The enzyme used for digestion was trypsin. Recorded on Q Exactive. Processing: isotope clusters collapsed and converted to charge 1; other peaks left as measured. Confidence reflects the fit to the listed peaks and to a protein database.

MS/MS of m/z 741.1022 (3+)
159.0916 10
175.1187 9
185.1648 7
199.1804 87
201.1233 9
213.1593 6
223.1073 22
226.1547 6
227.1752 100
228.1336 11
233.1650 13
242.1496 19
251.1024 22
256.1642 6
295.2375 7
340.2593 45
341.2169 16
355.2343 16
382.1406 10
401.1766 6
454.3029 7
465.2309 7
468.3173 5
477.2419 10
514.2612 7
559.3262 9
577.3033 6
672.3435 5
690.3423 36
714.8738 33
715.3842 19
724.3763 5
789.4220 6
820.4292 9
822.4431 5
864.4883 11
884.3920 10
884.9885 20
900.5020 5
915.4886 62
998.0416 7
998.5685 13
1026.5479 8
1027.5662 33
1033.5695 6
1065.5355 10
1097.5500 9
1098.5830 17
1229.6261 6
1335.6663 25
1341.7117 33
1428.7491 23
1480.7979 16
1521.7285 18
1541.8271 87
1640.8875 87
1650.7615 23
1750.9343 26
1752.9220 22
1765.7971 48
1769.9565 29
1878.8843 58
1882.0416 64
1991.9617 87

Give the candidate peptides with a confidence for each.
{"LLIIQVISGQQLPKPQGSSSK": "confident, 99%"}

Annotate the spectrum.
* 185.1648 = int. VI-CO
* 199.1804 = a2
* 201.1233 = int. IS
* 213.1593 = int. VI
* 226.1547 = int. PK
* 227.1752 = b2
* 228.1336 = int. QV
* 242.1496 = int. IQ
* 340.2593 = b3
* 341.2169 = int. IQV
* 355.2343 = int. IIQ
* 401.1766 = int. SGQQ
* 454.3029 = int. IIQV
* 465.2309 = y5
* 468.3173 = int. LIIQ
* 690.3423 = y7
* 714.8738 = y14++
* 884.9885 = y17++
* 915.4886 = y9
* 1341.7117 = y13
* 1428.7491 = y14
* 1541.8271 = y15
* 1640.8875 = y16
* 1750.9343 = y17-H2O
* 1882.0416 = y18

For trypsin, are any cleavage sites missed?
It has none.